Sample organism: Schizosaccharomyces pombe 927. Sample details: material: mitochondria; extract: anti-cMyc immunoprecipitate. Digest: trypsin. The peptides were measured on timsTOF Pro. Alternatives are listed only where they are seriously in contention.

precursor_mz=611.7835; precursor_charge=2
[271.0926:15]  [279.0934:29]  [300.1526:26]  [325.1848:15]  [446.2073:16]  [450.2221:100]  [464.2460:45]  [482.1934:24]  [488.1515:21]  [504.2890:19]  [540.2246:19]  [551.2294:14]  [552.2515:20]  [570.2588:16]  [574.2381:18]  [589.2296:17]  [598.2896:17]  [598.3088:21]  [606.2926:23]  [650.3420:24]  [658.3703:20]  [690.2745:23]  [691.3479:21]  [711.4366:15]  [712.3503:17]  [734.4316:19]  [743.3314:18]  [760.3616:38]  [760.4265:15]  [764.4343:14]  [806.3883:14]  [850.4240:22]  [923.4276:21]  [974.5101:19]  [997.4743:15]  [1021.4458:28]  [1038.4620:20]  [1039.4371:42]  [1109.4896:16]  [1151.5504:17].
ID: ALDYYFTSDK - 90%
Modifications: none
Precursor mass error: -2.4 ppm
Share of listed intensity explained: 29%
Bond coverage: 5 of 9
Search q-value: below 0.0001
Order taken from the database: Y5-F6, T7-K10
Marked peaks:
450.2221,y4
760.3616,y6 +YF
923.4276,y7 +Y
1038.4620,y8 +D
1151.5504,y9 +L
300.1526,b3 +ALD
743.3314,y6-NH3
1021.4458,y8-NH3